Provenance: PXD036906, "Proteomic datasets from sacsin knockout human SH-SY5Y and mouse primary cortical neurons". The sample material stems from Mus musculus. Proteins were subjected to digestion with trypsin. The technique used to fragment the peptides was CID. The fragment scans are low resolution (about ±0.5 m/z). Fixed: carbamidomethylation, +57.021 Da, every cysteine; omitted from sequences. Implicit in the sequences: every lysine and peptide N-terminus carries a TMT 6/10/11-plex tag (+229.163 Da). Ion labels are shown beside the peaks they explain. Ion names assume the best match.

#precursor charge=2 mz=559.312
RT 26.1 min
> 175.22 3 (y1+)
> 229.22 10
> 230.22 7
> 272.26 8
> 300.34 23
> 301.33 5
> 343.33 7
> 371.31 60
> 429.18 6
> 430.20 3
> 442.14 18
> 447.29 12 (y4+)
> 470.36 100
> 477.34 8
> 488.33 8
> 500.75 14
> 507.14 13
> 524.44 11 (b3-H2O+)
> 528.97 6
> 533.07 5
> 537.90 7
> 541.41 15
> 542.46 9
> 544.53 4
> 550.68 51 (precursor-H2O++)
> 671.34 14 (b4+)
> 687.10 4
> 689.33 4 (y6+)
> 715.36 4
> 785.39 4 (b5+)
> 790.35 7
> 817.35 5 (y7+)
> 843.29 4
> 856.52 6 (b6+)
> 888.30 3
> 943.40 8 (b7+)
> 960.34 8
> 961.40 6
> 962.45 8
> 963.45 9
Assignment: AQLENASR (0.99)
Modified residues: only the fixed ones
Chemical formula: C43[13C]4H81N14[15N]O16
Matched intensity: 23%
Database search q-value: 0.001
Taxon: Mus musculus